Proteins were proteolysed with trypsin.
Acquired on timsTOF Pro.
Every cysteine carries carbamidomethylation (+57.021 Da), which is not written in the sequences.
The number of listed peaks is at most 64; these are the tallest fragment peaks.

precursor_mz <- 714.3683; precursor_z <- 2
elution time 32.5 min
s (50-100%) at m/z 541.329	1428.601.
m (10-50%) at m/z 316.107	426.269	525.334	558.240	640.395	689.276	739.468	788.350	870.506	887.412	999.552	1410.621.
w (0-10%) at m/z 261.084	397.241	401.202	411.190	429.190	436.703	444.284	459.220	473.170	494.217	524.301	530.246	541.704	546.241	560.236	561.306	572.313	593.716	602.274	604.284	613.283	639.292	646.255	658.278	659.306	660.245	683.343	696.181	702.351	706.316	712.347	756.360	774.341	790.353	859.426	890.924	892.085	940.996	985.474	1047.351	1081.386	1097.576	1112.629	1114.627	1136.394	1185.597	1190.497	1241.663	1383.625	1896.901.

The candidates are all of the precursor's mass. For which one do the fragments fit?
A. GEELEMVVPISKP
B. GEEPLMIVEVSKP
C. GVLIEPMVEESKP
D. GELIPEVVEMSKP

Candidate A. How many b and y ions does each candidate match? 14 for A, 3 for B, 1 for C and 2 for D.

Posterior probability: 0.99
Assigned peaks:
b3	316.107
VPIS internal	397.241
a4	401.202
b4-H2O	411.190
y4-H2O	426.269
b4	429.190
y4	444.284
y5-NH3	524.301
a5	530.246
y5	541.329
b5	558.240
y6	640.395
b6	689.276
y7	739.468
b7	788.350
y8	870.506
b8	887.412
y9	999.552
b10	1097.576
y10	1112.629
y11	1241.663